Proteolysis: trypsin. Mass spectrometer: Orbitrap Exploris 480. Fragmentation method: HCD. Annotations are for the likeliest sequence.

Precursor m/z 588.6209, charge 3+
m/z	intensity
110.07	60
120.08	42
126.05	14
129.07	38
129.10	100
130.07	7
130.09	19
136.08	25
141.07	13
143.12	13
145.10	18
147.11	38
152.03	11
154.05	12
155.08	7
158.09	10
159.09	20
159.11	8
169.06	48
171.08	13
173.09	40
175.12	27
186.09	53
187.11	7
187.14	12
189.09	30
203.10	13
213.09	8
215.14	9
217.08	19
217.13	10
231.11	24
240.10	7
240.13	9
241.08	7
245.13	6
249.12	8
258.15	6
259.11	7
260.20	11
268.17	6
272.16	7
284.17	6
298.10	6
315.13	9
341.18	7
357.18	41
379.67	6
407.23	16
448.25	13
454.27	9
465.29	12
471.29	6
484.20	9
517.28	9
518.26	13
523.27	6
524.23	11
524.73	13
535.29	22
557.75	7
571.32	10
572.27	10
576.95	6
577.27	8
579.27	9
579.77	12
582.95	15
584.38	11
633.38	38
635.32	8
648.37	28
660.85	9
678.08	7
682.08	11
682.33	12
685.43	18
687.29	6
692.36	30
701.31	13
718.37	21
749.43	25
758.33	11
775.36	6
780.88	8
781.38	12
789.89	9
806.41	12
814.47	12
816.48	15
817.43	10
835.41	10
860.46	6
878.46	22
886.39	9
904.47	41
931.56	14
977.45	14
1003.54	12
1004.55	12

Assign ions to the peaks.
129.10 (y1-H2O+) | 130.09 (y1-NH3+) | 147.11 (y1+) | 158.09 (a2+) | 169.06 (b2-NH3+) | 186.09 (b2+) | 260.20 (y2+) | 298.10 (b3-NH3+) | 315.13 (b3+) | 379.67 (b7++) | 407.23 (y3+) | 471.29 (y4-CH4SO+) | 517.28 (y4-H2O+) | 518.26 (y4-NH3+) | 535.29 (y4+) | 572.27 (b5+) | 582.95 (parent-NH3+++) | 584.38 (y5-CH4SO+) | 648.37 (y5+) | 660.85 (y11++) | 685.43 (y6-CH4SO+) | 687.29 (b6+) | 758.33 (b7+) | 780.88 (y13-H2O++) | 781.38 (y13-NH3++) | 789.89 (y13++) | 860.46 (y7-H2O+) | 878.46 (y7+) | 886.39 (b8+)

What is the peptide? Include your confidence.
GQEEKDAQETLQM[Oxidation]LK
How sure: 99%

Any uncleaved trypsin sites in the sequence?
1 missed: after K5.

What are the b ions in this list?
b2, b3, b5, b6, b7 and b8.

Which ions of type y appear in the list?
y1, y2, y3, y4, y5, y7, y11 and y13.